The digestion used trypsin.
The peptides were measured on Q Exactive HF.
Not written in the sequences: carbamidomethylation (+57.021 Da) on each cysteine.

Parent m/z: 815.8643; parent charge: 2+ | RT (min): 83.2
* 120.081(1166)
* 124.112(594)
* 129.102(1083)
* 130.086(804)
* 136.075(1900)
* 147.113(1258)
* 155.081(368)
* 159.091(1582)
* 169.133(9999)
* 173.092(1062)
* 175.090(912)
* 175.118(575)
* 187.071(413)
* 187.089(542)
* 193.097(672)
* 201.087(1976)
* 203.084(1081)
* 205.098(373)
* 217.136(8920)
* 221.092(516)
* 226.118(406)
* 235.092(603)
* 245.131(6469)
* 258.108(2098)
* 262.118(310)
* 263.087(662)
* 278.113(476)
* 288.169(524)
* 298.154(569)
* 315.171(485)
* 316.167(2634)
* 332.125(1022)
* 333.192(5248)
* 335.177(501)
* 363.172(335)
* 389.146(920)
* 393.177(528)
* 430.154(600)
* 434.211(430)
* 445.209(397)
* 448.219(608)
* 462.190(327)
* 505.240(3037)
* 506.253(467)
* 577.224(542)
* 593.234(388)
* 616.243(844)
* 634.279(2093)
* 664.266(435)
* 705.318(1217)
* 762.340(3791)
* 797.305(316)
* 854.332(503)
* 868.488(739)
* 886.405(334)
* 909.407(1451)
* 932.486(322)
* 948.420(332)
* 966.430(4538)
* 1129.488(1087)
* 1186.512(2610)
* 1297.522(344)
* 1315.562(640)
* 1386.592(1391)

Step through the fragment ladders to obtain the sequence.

Precursor (2+) at m/z 815.8643: neutral mass 1629.714 Da.

The y ladder begins at 19.018 (water plus a proton) and is read from the C-terminus:
y1 147.113: +128.095 = K
y2 333.192: +186.079 = W
y3 448.219: +115.027 = D
y4 505.240: +57.021 = G
y5 634.279: +129.039 = E
y6 705.318: +71.039 = A
y7 762.340: +57.022 = G
y8 909.407: +147.067 = F
y9 966.430: +57.023 = G
y10 1129.488: +163.058 = Y
y11 1186.512: +57.024 = G
y12 1315.562: +129.050 = E
y13 1386.592: +71.030 = A
Step from the final y ion to the whole peptide (MH+): 244.13 = possibly F + P, or L/I + M

b ions: N-terminus first, starting mass one proton (1.007):
b2 245.131: +244.124 = possibly F + P, or L/I + M
b3 316.167: +71.036 = A
b4 445.209: +129.042 = E

Partial sequence: <244.124>AEGYGFGAEGDWK.

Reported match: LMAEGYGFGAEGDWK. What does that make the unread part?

244.124 Da is LM, whose residues add up to 244.125.
Calculated mass 1629.713 Da; observed 1629.714 Da.

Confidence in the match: 99%
Interpreted peaks: 147.113: y(1)+; 333.192: y(2)+; 448.219: y(3)+; 505.240: y(4)+; 634.279: y(5)+; 705.318: y(6)+; 762.340: y(7)+; 909.407: y(8)+; 966.430: y(9)+; 1129.488: y(10)+; 1186.512: y(11)+; 1315.562: y(12)+; 1386.592: y(13)+; 245.131: b(2)+; 316.167: b(3)+; 445.209: b(4)+; 129.102: y(1)-H2O+; 130.086: y(1)-NH3+; 948.420: y(9)-H2O+; 298.154: b(3)-H2O+; 217.136: a(2)+; 173.092: AE-CO internal; 175.090: MA-CO internal; 187.071: EG internal; 193.097: GY-CO internal; 201.087: AE internal; 203.084: MA internal; 205.098: GF internal; 221.092: GY internal; 258.108: AEG internal; 262.118: GFG internal; 278.113: GYG internal; 332.125: MAE internal; 389.146: MAEG internal; 120.081: imm F; 136.075: imm Y; 159.091: imm W